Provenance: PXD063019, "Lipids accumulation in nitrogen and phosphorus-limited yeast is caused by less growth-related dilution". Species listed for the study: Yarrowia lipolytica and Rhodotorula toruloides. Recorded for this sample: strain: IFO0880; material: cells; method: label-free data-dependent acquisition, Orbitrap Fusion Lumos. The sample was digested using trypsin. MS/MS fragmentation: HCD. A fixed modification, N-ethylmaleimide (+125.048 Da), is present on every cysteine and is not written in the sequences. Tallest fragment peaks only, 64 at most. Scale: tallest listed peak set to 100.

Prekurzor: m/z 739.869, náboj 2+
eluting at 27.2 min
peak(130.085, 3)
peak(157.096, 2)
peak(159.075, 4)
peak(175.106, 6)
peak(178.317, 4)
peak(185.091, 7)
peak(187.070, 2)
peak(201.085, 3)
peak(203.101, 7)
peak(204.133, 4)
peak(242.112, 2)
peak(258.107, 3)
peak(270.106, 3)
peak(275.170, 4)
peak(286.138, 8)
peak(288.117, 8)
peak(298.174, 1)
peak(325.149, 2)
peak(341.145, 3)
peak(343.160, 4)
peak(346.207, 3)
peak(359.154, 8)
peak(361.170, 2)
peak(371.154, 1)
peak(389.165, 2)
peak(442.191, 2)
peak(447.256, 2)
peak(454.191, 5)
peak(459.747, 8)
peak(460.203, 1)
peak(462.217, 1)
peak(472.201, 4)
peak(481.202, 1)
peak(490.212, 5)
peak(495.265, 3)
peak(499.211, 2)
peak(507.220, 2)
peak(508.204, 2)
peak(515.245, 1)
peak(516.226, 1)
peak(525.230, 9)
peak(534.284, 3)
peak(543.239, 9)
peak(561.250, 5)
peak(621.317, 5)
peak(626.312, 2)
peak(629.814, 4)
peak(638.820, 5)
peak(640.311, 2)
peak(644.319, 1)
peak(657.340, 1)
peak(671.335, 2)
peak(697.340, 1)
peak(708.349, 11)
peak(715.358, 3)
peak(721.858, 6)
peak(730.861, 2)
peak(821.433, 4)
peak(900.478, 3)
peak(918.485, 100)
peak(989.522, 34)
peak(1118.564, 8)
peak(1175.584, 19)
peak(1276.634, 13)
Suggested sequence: TTTGEAPLSSSTAAGK, probability 99%
PTMs: none
Chemical formula: C60H103N17O26
Theoretical neutral mass: 1477.7260 Da
Matched intensity: 84%
Source protein: BY PROTMAP: gi|472587351|gb|EMS24850.1| cytoplasmic dynein light intermediate chain 1 [Rhodosporidium toruloides NP11] gi|647401280|emb|CDR47408.1| RHTO0S14e03290g1_1 [Rhodosporidium toruloides] (FGENESH: predicted gene_2.636, A0A0K3CEI4)
Location: 77-92
Taxon: Rhodotorula toruloides
Stretches of unproven order: G15-K16
Explained peaks: 918.485: y10; 989.522: y11; 1175.584: y13; 1276.634: y14; 708.349: y8; 543.239: b6-H2O; 288.117: int TGE; 459.747: y10 2+; 359.154: int TGEA; 286.138: b3-H2O; 1118.564: y12; 185.091: b2-H2O; 203.101: b2; 175.106: a2; 621.317: y7; 561.250: b6; 638.820: y14 2+; 490.212: b5; 204.133: y2; 821.433: y9; 472.201: b5-H2O; 629.814: y14-H2O 2+; 159.075: int TG; 343.160: b4-H2O; 275.170: y3; 534.284: y6; 201.085: int EA; 258.107: int GEA; 130.085: y1-NH3; 900.478: y10-H2O; 495.265: y11 2+; 346.207: y4; 270.106: int TGE-H2O; 730.861: prec-H2O 2+; 447.256: y5; 389.165: int TTGE; 187.070: int GE; 361.170: b4; 298.174: int PLS; 462.217: a5